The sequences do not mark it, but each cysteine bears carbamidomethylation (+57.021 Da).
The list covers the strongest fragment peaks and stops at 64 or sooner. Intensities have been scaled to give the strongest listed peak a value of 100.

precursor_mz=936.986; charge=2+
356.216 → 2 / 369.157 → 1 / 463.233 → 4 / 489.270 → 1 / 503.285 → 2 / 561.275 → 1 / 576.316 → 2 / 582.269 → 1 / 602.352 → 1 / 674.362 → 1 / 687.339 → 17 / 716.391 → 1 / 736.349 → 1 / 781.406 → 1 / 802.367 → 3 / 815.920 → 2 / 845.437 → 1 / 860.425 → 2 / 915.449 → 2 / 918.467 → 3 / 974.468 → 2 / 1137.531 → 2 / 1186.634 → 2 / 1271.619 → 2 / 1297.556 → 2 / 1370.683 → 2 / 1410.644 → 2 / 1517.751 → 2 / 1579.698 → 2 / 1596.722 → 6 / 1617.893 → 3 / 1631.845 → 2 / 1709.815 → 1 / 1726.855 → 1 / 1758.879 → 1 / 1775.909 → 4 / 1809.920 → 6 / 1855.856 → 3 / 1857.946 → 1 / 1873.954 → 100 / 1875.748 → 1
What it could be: {"IELFVGGELIDPGDDRK": 0.99}
Organism: Mus musculus; Observed mass: 1871.957 Da
Ions assigned:
356.216 → 2 [b3] / 369.157 → 1 [unassigned] / 463.233 → 4 [unassigned] / 489.270 → 1 [internal ELFV] / 503.285 → 2 [b4] / 561.275 → 1 [unassigned] / 576.316 → 2 [unassigned] / 582.269 → 1 [unassigned] / 602.352 → 1 [b5] / 674.362 → 1 [unassigned] / 687.339 → 17 [y6] / 716.391 → 1 [b7] / 736.349 → 1 [unassigned] / 781.406 → 1 [unassigned] / 802.367 → 3 [y7] / 815.920 → 2 [y15++] / 845.437 → 1 [b8] / 860.425 → 2 [unassigned] / 915.449 → 2 [y8] / 918.467 → 3 [unassigned] / 974.468 → 2 [unassigned] / 1137.531 → 2 [unassigned] / 1186.634 → 2 [b11] / 1271.619 → 2 [y12] / 1297.556 → 2 [unassigned] / 1370.683 → 2 [y13] / 1410.644 → 2 [unassigned] / 1517.751 → 2 [y14] / 1579.698 → 2 [unassigned] / 1596.722 → 6 [unassigned] / 1617.893 → 3 [unassigned] / 1631.845 → 2 [unassigned] / 1709.815 → 1 [unassigned] / 1726.855 → 1 [b16] / 1758.879 → 1 [unassigned] / 1775.909 → 4 [unassigned] / 1809.920 → 6 [unassigned] / 1855.856 → 3 [unassigned] / 1857.946 → 1 [unassigned] / 1873.954 → 100 [unassigned] / 1875.748 → 1 [unassigned]

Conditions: Source organism: Mus musculus. Conditions of this sample: treatment: proximity-dependent biotinylation of Lima1 interactors; extract: anti-biotin antibody enrichment of biotinylated peptides. Peptides were generated by digestion with trypsin. Which instrument? timsTOF Pro. Fragment peaks have been charge-reduced to 1+ wherever their charge could be determined.